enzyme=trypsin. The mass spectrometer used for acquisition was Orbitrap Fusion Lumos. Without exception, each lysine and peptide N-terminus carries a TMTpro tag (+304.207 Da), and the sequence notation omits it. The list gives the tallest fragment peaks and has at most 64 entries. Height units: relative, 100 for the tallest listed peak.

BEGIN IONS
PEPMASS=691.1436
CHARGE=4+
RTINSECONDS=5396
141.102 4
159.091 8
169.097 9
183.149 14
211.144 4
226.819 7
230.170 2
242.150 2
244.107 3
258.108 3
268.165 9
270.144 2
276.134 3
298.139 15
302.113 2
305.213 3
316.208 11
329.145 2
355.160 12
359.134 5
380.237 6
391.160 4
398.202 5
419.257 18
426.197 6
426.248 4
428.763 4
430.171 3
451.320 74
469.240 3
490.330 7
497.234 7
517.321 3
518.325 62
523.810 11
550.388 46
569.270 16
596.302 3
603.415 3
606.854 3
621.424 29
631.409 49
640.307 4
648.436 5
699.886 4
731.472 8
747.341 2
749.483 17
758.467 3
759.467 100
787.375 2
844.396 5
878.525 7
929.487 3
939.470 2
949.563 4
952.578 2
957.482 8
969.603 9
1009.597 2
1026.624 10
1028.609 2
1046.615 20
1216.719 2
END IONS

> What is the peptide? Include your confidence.
#1 NVLQPIGWDAFGLPAEGAAVK - 99%

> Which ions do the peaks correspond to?
m/z 141.10: int(PA-CO)
m/z 159.09: imm(W)
m/z 169.10: int(PA)
m/z 183.15: int(PI-CO)
m/z 211.14: int(PI)
m/z 242.15: int(LQ)
m/z 244.11: int(GW)
m/z 258.11: int(AEG)
m/z 268.17: int(PIG)
m/z 276.13: int(AFG)
m/z 298.14: int(PAE)
m/z 302.11: int(WD)
m/z 305.21: intact tag
m/z 329.15: int(AEGA)
m/z 355.16: int(PAEG)
m/z 359.13: int(GWD)
m/z 391.16: int(DAFG)
m/z 419.26: b1
m/z 426.20: int(PAEGA)
m/z 430.17: int(GWDA)
m/z 451.32: y1
m/z 490.33: a2
m/z 497.23: int(PAEGAA)
m/z 518.33: b2
m/z 523.81: y8 2+
m/z 550.39: y2
m/z 569.27: int(PIGWD)
m/z 603.42: a3
m/z 621.42: y3
m/z 631.41: b3
m/z 640.31: int(PIGWDA)
m/z 731.47: a4
m/z 749.48: y5
m/z 759.47: b4
m/z 878.53: y6
m/z 949.56: y7
m/z 952.58: b6-NH3
m/z 969.60: b6
m/z 1009.60: b7-NH3
m/z 1026.62: b7
m/z 1028.61: y8-H2O
m/z 1046.62: y8
m/z 1216.72: y10

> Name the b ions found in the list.
b1, b2, b3, b4, b6 and b7.

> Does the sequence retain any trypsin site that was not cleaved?
None were missed.

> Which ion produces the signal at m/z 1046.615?
What appears at m/z 1046.615 is y8, namely the last 8 residues (PAEGAAVK), charge 1+.